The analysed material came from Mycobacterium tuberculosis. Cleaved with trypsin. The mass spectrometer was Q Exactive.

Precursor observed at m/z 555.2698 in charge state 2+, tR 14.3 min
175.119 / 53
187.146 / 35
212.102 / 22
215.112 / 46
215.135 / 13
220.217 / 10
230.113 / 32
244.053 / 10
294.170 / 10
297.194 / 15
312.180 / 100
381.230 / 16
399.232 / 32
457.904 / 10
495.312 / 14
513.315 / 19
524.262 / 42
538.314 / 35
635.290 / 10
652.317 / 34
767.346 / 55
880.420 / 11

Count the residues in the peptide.
A total of 10 residues.

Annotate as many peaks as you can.
mz,ion
175.119,y1
312.180,y2
524.262,y4
652.317,y5
767.346,y6
880.420,y7
230.113,b3
294.170,y2-H2O
635.290,y5-NH3
212.102,b3-H2O

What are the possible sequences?
GATIDQPDHR - firm

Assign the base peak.
m/z 312.180: y2, the last 2 residues (HR), charge 1+.

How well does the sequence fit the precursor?
Expected m/z 555.2703; deviation -1.0 ppm.

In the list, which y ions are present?
y1, y2, y4, y5, y6 and y7.